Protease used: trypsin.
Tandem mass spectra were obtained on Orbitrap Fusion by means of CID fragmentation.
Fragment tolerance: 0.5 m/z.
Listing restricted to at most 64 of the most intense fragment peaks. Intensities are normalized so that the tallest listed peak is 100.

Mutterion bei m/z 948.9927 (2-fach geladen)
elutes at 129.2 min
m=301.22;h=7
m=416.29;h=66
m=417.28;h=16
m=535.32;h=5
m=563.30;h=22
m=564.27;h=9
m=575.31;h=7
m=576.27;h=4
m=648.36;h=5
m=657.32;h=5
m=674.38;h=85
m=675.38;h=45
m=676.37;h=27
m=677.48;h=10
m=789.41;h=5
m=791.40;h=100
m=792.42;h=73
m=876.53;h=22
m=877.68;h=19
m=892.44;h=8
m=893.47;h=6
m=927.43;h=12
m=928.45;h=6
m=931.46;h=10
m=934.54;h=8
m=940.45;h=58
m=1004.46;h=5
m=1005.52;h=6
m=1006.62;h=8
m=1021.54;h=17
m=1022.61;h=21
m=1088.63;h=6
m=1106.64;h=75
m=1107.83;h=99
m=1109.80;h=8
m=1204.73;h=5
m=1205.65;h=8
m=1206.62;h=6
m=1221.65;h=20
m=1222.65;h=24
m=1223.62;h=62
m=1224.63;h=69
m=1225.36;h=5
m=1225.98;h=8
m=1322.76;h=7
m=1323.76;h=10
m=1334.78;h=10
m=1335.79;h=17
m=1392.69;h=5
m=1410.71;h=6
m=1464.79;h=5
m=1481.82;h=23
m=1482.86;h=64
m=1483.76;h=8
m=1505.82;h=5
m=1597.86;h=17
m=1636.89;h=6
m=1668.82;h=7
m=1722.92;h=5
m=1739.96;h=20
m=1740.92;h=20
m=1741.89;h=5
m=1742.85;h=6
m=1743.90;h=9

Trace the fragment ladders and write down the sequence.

The precursor at m/z 948.9927 with charge 2+ has a neutral mass of 1895.971 Da.

y series, C-terminal residue first, counted from water plus a proton (19.018):
y? 575.31: +556.29 = unidentified residues
y? 674.38: +99.07 = V
y? 789.41: +115.03 = D
y? 876.53: +87.12 = S
y? 1005.52: +128.99 = E
y? 1106.64: +101.12 = T
y? 1221.65: +115.01 = D
y? 1334.78: +113.13 = L/I
y? 1481.82: +147.04 = F
End of the y ladder to MH+: 415.16 = a gap that fits W, or A + D, or E + G, or S + V, after taking off the terminal +229.16 (order open)

b ions in order from the N-terminus, measured from a proton (1.007):
b1 301.22: +300.21 = A with the terminal +229.16
b2 416.29: +115.07 = D
b3 563.30: +147.01 = F
b5 791.40: +228.10 = a gap that fits D + L/I, or E + V, or M + P, or N + N (order open)
b6 892.44: +101.04 = T
b7 1021.54: +129.10 = E
b9 1223.62: +202.08 = a gap that fits A + M, or D + S, or T + T (order open)
b10 1322.76: +99.14 = V
b? 1722.92: +400.16 = unidentified residues
MH+ - H2O - last b ion: 156.05 = R

Putting the steps together: [TMT6plex]-ADFLDTESDV<400.16>R. This is not a full sequence. Mass does not tell L from I, so L stands for either.

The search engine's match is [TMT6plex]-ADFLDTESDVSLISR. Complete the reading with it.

- SLIS: calculated 400.232, observed 400.16
The whole peptide comes to 1895.968 Da, against 1895.971 measured.

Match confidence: 0.99
Annotated peaks: 301.22 [b1], 416.29 [b2], 417.28 [b2+i], 535.32 [a3], 563.30 [b3], 564.27 [b3+i], 575.31 [y5], 648.36 [a4], 674.38 [y6], 675.38 [y6+i], 789.41 [y7], 791.40 [b5], 876.53 [y8], 892.44 [b6], 893.47 [b6+i], 940.45 [parent-H2O^2], 1005.52 [y9], 1021.54 [b7], 1088.63 [y10-H2O], 1106.64 [y10], 1204.73 [y11-NH3], 1205.65 [b9-H2O], 1221.65 [y11], 1223.62 [b9], 1322.76 [b10], 1334.78 [y12], 1392.69 [b11-NH3], 1464.79 [y13-NH3], 1481.82 [y13], 1722.92 [b14]